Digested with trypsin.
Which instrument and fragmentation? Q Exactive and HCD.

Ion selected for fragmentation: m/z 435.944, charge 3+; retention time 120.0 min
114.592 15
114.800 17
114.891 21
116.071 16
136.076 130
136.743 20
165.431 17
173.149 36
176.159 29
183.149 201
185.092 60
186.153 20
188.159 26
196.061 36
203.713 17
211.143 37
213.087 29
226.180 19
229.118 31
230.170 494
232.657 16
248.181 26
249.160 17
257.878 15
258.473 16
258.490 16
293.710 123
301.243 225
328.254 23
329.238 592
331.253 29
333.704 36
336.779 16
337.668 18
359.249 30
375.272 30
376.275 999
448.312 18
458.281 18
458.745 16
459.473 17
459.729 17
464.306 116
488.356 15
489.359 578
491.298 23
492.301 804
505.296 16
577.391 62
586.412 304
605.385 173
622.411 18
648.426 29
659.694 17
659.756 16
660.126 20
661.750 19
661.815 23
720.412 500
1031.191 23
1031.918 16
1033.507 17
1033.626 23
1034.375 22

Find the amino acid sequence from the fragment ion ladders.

The neutral mass is 1304.810 Da for the 3+ precursor at m/z 435.944.

Reading the y ions from the C-terminus, with water plus a proton (19.018) as the start:
y1 376.275: +357.257 = K(+229.16)
y2 489.359: +113.084 = L/I
y3 586.412: +97.053 = P
Intact peptide (MH+) less the final y ion: 719.41 = a gap of unknown composition

Beginning at a proton (1.007), read the b ions from the N-terminus:
b1 329.238: +328.231 = V with the terminal +229.16
b2 492.301: +163.063 = Y
b3 605.385: +113.084 = L/I
b4 720.412: +115.027 = D
Going from the last b ion to the whole peptide (MH+ minus water): 567.39 = a gap of unknown composition

The peptide [+229.1629]-VYIDPLK[+229.1629] is the match, with a theoretical mass of 1304.811 Da. Note that the steps do not separate L from I.

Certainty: strong, 95%
Ions assigned: Y immonium (136.076); int(PL-CO) (183.149); int(DP-CO) (185.092); int(PL) (211.143); int(DP) (213.087); int(ID) (229.118); intact tag (230.170); y3²⁺ (293.710); a1 (301.243); b1 (329.238); y1-NH3 (359.249); y1 (376.275); a2 (464.306); y2 (489.359); b2 (492.301); a3 (577.391); y3 (586.412); b3 (605.385); b4 (720.412)